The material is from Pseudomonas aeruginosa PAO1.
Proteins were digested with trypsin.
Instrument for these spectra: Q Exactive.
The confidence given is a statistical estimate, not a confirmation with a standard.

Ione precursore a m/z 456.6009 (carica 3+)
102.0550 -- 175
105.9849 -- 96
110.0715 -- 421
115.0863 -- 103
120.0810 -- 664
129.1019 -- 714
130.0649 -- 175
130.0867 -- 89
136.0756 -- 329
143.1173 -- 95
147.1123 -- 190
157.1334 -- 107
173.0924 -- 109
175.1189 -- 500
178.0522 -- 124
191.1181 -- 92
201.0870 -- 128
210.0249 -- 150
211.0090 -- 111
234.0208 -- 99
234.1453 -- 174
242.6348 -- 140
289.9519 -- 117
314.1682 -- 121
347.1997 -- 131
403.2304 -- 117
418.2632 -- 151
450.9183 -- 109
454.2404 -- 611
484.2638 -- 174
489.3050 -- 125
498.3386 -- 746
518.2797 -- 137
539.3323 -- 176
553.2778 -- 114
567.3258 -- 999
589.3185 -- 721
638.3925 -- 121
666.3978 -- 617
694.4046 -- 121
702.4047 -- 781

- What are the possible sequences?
  RPAELVIAELEK
Probability correct: 99%

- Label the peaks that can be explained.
  imm. E 102.0550; y1-H2O 129.1019; y1-NH3 130.0867; y1 147.1123; internal-AEL 314.1682; parent-NH3^3+ 450.9183; b4 454.2404; y4 518.2797; a5 539.3323; b5 567.3258; y5 589.3185; b6 666.3978; y6 702.4047

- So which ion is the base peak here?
  m/z 567.3258 is labelled b5, which refers to the first 5 residues (RPAEL), charge 1+.

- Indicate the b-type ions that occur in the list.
  b4, b5 and b6.

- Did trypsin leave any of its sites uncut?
  The peptide contains none.

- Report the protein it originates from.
  Probable aminotransferase (PA2531, Q9I0V2), residues 318 to 329.